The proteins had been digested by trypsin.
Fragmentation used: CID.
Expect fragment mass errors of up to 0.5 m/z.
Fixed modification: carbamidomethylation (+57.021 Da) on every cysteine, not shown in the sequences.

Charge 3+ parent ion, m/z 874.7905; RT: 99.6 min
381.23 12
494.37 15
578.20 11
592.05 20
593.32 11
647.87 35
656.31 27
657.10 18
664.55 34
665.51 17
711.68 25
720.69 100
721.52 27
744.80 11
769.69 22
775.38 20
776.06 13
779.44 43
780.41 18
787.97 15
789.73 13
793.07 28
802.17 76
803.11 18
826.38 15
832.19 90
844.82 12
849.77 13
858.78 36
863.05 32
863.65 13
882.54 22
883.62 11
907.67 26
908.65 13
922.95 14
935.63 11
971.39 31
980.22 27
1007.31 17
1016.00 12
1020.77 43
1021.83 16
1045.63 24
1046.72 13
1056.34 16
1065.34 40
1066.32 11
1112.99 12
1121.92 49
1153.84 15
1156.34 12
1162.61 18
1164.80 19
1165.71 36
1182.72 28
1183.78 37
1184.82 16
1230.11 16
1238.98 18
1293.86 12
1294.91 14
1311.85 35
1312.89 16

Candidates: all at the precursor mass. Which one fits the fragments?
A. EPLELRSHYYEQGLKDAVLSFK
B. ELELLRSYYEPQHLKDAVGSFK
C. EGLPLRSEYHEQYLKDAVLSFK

C, which is EGLPLRSEYHEQYLKDAVLSFK. Match counts for b and y ions: 16 for A, 5 for B and 26 for C.

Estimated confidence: 0.99
Fragment annotation: {"y3": 381.23, "y4": 494.37, "y6": 664.55, "y7": 779.44, "y8": 907.67, "y9": 1020.77, "y10": 1183.78, "y11": 1311.85, "y13²⁺": 789.73, "y15²⁺": 935.63, "y21³⁺": 832.19, "b8": 882.54, "b9": 1045.63, "b10": 1182.72, "b10²⁺": 592.05, "b12²⁺": 720.69, "b13²⁺": 802.17, "b14²⁺": 858.78, "b16²⁺": 980.22, "b18²⁺": 1065.34, "b19²⁺": 1121.92, "b21²⁺": 1238.98, "b13-H2O²⁺": 793.07, "b14-H2O²⁺": 849.77, "b18-H2O²⁺": 1056.34, "b20-H2O²⁺": 1156.34, "b11²⁺ or y11²⁺": 656.31, "y6 M+1": 665.51, "y7 M+1": 780.41, "b8 M+1": 883.62, "y8 M+1": 908.65, "y9 M+1": 1021.83, "b9 M+1": 1046.72, "y10 M+1": 1184.82, "y11 M+1": 1312.89}